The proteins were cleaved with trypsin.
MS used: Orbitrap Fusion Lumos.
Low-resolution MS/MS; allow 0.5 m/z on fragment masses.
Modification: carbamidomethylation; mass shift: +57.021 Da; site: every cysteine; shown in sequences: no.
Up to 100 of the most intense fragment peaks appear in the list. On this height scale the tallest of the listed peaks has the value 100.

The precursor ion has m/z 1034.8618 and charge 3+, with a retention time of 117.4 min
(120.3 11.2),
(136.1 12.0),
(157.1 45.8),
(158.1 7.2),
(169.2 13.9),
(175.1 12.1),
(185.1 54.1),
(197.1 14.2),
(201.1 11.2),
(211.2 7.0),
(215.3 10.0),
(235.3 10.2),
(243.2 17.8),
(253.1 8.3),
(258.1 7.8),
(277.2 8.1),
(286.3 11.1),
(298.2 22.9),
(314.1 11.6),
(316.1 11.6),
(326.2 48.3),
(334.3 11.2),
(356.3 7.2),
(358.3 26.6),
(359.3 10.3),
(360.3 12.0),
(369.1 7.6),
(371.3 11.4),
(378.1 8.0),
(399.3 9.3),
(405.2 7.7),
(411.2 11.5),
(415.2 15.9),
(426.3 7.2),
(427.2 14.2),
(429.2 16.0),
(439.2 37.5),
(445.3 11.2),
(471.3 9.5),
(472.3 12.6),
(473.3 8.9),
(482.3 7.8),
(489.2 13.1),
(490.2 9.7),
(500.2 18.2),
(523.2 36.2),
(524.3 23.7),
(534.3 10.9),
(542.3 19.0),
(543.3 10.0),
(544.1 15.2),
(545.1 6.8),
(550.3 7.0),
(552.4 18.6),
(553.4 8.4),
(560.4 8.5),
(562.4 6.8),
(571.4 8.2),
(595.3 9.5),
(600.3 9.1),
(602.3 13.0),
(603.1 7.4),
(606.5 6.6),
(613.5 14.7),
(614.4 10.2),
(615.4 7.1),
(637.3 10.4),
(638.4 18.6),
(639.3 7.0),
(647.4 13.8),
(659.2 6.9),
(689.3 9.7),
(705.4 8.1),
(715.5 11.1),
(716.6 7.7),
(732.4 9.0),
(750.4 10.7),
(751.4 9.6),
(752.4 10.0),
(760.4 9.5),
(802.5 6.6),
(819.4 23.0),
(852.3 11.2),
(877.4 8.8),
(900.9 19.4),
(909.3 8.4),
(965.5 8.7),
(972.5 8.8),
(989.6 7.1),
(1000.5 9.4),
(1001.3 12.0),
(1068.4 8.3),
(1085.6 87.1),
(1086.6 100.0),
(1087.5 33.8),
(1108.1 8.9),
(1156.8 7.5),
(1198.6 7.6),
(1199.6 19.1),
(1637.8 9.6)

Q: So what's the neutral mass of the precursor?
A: 3101.564 Da [(m/z − 1.00728) × 3].

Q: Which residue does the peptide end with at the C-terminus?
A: R (arginine).

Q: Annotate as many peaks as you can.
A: 175.1 y1 +R, 523.2 y4 +GYQ, 637.3 y5 +N, 750.4 y6 +I, 426.3 y7²⁺ +T, 1085.6 y9 +PH, 1198.6 y10 +I, 1108.1 y19²⁺, 185.1 b2 +AI, 298.2 b3 +L, 427.2 b4 +E, 542.3 b5 +D, 613.5 b6 +A, 760.4 b7 +F, 595.3 b6-H2O, 972.5 b9-H2O, 399.3 a4, 157.1 a2 or y1-H2O, 732.4 y6-H2O or a7, 1000.5 y17²⁺ or b18-H2O²⁺, 136.1 immonium Y

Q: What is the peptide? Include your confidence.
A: AILEDAFETIAEYPVEIIPHTINGYQR 0.99

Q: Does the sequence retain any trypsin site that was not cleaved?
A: No.

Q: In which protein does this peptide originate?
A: Uncharacterized protein (SPN3US_0254, G5DEZ7), residues 41 to 67.

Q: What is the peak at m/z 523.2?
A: Assignment for m/z 523.2: y4, i.e. the last 4 residues (GYQR), charge 1+.

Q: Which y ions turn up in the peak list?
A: y1, y4, y5, y6, y7, y9, y10 and y19.